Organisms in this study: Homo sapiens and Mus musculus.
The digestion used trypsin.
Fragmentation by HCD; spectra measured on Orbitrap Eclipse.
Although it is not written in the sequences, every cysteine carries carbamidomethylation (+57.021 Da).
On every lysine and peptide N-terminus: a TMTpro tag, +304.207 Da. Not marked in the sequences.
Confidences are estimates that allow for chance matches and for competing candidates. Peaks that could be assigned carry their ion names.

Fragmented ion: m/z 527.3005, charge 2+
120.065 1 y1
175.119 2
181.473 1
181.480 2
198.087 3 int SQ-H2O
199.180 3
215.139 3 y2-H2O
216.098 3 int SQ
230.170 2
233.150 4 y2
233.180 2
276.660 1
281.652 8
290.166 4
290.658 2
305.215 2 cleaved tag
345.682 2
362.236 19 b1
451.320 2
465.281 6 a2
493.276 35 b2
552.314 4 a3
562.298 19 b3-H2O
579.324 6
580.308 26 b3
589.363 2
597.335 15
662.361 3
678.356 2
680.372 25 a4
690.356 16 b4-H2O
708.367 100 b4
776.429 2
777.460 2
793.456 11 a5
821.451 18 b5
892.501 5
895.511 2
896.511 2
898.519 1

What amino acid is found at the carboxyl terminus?
Threonine (T).

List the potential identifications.
GMSQLIT
Estimated confidence: high

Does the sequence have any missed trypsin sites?
None.

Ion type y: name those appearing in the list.
y1 and y2.